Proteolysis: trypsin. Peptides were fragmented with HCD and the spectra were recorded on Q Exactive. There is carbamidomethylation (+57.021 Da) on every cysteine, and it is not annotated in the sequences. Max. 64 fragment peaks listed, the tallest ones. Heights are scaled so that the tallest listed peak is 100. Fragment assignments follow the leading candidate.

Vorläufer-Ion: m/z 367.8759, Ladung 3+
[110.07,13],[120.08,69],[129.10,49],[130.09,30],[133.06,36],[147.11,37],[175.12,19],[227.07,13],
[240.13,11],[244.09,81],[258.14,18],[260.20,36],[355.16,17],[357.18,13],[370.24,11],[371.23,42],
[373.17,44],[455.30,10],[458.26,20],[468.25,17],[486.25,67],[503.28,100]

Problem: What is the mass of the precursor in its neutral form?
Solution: The expression (m/z − 1.00728) × 3 evaluates to 1100.606 Da.

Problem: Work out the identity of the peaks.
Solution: 147.11 (y1), 260.20 (y2), 503.28 (y4), 258.14 (b2), 373.17 (b3), 486.25 (b4), 129.10 (y1-H2O), 130.09 (y1-NH3), 370.24 (y3-H2O), 371.23 (y3-NH3), 240.13 (b2-H2O), 355.16 (b3-H2O), 468.25 (b4-H2O), 458.26 (a4), 244.09 (internal DQ), 357.18 (internal LDQ)

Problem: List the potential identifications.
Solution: KEDLLDQLK (high)

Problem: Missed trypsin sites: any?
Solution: 1, on the C-terminal side of K1.